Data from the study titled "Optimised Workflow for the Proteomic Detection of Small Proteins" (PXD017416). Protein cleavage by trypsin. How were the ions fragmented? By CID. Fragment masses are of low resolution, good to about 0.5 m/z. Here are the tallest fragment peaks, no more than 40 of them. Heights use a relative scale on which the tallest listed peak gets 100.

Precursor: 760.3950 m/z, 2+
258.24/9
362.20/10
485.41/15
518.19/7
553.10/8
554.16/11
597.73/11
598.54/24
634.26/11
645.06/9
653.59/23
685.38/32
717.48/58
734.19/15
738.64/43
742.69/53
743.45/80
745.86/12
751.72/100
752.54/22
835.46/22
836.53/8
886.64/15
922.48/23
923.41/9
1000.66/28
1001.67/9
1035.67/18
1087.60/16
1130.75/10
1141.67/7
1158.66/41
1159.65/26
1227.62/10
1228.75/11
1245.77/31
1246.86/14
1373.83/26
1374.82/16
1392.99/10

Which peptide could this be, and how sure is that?
TLNRLSSNNSASQK
Confidence in the match: 0.99

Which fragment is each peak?
258.24 [y2-NH3], 362.20 [y3], 485.41 [b4], 518.19 [y10++], 598.54 [b5], 653.59 [y12++], 685.38 [b6], 751.72 [precursor-H2O++], 835.46 [y8], 836.53 [y8 isotope], 886.64 [b8], 922.48 [y9], 923.41 [y9 isotope], 1000.66 [b9], 1001.67 [b9 isotope], 1035.67 [y10], 1087.60 [b10], 1130.75 [a11], 1141.67 [b11-NH3], 1158.66 [b11], 1159.65 [b11 isotope], 1228.75 [b12-NH3], 1245.77 [b12], 1246.86 [b12 isotope], 1373.83 [b13], 1374.82 [b13 isotope]

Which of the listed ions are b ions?
b4, b5, b6, b8, b9, b10, b11, b12 and b13.